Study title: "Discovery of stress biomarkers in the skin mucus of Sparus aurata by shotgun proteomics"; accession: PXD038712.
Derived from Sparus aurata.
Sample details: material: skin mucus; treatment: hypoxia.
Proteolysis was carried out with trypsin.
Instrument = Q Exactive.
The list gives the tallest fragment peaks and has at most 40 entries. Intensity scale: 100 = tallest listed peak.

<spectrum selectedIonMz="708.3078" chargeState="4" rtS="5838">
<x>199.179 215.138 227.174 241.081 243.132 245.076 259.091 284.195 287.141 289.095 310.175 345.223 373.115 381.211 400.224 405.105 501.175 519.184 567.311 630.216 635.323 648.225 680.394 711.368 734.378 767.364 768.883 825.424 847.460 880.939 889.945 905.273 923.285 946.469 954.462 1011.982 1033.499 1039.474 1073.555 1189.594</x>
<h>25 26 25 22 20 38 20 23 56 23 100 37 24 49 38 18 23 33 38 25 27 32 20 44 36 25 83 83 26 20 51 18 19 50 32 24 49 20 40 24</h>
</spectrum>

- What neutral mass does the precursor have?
  2829.202 Da, obtained as 4 × (m/z − 1.00728).

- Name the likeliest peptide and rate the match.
    QC(cam)TEEC(cam)DEELDNEDRNLLSVAYK (0.99)

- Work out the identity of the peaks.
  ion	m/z
y2	310.175
y3	381.211
y5	567.311
y6	680.394
y12^2	711.368
y13^2	768.883
y14^2	825.424
y15^2	889.945
y16^2	954.462
y17^2	1011.982
b2	289.095
b4	519.184
b5	648.225
b7	923.285
y15-H2O^2	880.939
b3-NH3	373.115
b4-H2O	501.175
b5-H2O	630.216
b7-H2O	905.273
internal-LL-CO	199.179
internal-EL-CO	215.138
internal-LL	227.174
internal-EE-H2O	241.081
internal-EL	243.132
internal-DE	245.076
internal-EE	259.091
internal-EC(cam)D	405.105

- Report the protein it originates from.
  14-3-3 domain-containing protein (ywhaz, A0A671TNW1), residues 29 to 51.

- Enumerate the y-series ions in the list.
  y2, y3, y5, y6, y12, y13, y14, y15, y16 and y17.